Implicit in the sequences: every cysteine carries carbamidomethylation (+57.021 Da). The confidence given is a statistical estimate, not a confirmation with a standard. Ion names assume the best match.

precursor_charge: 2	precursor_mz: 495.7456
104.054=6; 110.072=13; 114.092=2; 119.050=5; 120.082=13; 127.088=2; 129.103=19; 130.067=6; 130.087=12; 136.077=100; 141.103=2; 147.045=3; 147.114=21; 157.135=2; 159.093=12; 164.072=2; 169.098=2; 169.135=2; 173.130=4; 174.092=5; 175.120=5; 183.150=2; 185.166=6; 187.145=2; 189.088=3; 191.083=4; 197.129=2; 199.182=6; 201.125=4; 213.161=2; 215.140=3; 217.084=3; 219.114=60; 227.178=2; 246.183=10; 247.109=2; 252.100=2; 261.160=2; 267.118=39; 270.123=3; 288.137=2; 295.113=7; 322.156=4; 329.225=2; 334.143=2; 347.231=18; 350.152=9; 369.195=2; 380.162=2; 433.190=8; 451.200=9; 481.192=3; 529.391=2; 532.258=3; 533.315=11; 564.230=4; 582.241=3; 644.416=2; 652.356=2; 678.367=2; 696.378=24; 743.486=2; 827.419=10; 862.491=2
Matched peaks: 136.08 (immonium Y) | 267.12 (a_2) | 696.38 (y_5) | 147.11 (y_1) | 129.10 (y_1-H2O) | 347.23 (y_3) | 159.09 (immonium W) | 130.09 (y_1-NH3) | 533.32 (y_4) | 246.18 (y_2) | 827.42 (y_6) | 350.15 (internal YW) | 451.20 (internal YWT) | 433.19 (internal YWT-H2O) | 295.11 (b_2) | 104.05 (immonium M) | 322.16 (internal YW-CO) | 201.13 (internal TV) | 173.13 (internal TV-CO) | 582.24 (internal MYWT) | 481.19 (internal MYW) | 288.14 (internal WT) | 678.37 (y_5-H2O) | 329.23 (y_3-H2O)
First choice: YMYWTVK (secure, 99%)
PTMs: none; Molecular formula: C49H67N9O11S; Explained intensity: 64%; Bonds covered: 6 of 6; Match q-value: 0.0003; Protein: Fumarylacetoacetase (693082, Q2F699); Protein positions: 323-329; Protein's organism: Bombyx mori; Neutral mass: 989.477 Da; Order taken from the database: none

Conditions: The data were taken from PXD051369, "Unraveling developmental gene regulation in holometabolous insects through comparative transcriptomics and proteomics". The material is from Bombyx mori. Conditions of this sample: material: whole animal; time: egg, freshly laid (white); stage: egg. The protease used was trypsin. Run on Orbitrap Exploris 480, fragmented with HCD.